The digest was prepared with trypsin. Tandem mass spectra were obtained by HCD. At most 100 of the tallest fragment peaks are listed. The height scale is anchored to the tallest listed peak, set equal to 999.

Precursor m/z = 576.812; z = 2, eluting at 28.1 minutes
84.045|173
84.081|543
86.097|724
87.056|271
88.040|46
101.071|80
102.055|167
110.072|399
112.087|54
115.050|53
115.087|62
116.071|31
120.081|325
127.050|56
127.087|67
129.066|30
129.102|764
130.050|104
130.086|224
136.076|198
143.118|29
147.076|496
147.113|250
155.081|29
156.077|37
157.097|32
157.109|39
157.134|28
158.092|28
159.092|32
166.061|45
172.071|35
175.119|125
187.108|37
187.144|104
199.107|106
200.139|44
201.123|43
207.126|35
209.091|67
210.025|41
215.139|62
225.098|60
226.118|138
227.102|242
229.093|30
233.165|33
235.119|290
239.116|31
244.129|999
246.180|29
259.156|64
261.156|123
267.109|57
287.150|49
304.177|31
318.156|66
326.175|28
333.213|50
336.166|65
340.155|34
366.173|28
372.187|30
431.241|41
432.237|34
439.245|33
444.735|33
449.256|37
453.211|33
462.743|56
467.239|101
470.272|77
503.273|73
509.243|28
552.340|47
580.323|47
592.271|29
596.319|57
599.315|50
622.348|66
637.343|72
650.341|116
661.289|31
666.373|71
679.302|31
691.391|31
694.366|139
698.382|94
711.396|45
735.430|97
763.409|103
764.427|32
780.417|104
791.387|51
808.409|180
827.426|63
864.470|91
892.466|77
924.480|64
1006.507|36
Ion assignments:
y1+: 147.113
y2+: 261.156
b2+: 304.177
b3+: 432.237
b4+: 503.273
b5+: 650.341
b7+: 892.466
b8+: 1006.507
y1-H2O+: 129.102
y1-NH3+: 130.086
y2-NH3+: 244.129
y3-H2O+: 372.187
b2-NH3+: 287.150
a5+: 622.348
a7+: 864.470
immonium E-H2O: 84.045
immonium K-NH3: 84.081
immonium L/I: 86.097
immonium N: 87.056
immonium Q: 101.071
immonium E: 102.055
immonium R-NH3: 112.087
immonium F: 120.081
Ranking:
- RFQAFLENK [very strong, 99%]
Modified residues: none
Formula: C53H81N15O14
Intensity explained: 48%
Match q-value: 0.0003
Neutral mass: 1151.609 Da
Order not fixed by the main ion series: R1-F2, L6-E7